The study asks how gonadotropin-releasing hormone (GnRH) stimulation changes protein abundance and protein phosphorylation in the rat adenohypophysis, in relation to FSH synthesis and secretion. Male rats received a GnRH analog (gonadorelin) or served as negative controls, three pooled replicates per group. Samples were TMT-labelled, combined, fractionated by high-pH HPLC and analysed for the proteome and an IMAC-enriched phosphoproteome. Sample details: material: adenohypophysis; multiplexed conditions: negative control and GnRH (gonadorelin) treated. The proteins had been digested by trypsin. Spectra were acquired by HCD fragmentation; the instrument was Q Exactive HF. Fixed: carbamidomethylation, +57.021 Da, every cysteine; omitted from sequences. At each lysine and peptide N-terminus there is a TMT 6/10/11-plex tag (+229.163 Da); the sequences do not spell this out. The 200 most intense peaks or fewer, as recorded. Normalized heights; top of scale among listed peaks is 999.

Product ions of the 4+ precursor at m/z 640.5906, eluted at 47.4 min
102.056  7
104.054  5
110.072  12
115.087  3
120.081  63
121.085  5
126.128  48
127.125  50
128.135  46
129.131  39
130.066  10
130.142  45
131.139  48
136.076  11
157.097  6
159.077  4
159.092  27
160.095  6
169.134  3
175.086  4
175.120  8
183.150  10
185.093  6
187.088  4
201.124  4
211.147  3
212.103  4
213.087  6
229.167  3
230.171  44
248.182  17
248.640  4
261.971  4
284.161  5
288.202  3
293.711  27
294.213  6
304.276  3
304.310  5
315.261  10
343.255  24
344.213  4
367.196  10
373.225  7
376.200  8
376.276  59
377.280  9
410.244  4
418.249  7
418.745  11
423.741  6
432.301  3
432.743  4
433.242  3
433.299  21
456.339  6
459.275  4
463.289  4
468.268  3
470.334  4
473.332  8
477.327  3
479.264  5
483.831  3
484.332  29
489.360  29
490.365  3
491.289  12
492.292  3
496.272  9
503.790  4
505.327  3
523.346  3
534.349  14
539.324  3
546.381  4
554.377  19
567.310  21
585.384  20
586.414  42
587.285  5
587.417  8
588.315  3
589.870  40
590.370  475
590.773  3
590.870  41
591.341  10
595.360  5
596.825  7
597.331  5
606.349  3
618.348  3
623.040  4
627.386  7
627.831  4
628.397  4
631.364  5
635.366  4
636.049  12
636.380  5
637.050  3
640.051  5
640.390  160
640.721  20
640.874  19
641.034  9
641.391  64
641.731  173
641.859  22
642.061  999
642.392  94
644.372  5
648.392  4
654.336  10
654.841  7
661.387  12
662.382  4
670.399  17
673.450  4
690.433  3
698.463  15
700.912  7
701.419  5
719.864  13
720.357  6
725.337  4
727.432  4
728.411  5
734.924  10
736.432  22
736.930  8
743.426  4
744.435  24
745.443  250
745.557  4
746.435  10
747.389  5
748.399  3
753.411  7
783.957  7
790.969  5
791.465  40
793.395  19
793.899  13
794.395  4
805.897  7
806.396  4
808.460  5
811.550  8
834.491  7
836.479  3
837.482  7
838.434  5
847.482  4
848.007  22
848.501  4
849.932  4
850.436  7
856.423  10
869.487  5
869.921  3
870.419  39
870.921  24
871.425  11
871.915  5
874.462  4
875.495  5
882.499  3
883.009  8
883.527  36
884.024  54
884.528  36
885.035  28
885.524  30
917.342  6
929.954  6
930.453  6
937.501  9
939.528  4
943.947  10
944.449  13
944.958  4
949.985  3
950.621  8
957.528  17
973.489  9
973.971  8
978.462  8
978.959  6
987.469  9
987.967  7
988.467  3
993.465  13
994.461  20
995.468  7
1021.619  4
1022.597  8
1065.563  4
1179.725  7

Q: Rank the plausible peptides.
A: NFVAFEVCREEEFSPLK
Confidence: very high, 99%
Lower-ranked matches: n/a

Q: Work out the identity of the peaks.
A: 102.056 (immonium E), 120.081 (immonium F), 121.085 (immonium F isotope), 126.128 (reporter), 127.125 (reporter), 128.135 (reporter), 129.131 (reporter), 130.142 (reporter), 131.139 (reporter), 230.171 (whole tag), 293.711 (y(3)++), 294.213 (y(3)++ isotope), 344.213 (b(1)+), 376.276 (y(1)+), 377.280 (y(1)+ isotope), 463.289 (a(2)+), 489.360 (y(2)+), 490.365 (y(2)+ isotope), 586.414 (y(3)+), 587.417 (y(3)+ isotope), 661.387 (b(4)+), 673.450 (y(4)+), 805.897 (b(11)++), 806.396 (b(11)++ isotope), 808.460 (b(5)+), 870.419 (b(12)++), 870.921 (b(12)++ isotope), 871.425 (b(12)++ 2nd isotope), 937.501 (b(6)+), 943.947 (b(13)++), 944.449 (b(13)++ isotope), 944.958 (b(13)++ 2nd isotope), 949.985 (y(13)++), 978.462 (b(14)-H2O++), 978.959 (b(14)-H2O++ isotope), 987.469 (b(14)++), 987.967 (b(14)++ isotope), 988.467 (b(14)++ 2nd isotope)

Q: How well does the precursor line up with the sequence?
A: The calculated value is m/z 640.5884, and the resulting error is +3.4 ppm.

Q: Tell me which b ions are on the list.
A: b1, b4, b5, b6, b11, b12, b13 and b14.

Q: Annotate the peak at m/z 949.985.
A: At m/z 949.985: y(13)++, corresponding to the last 13 residues (FEVCREEEFSPLK), charge 2+.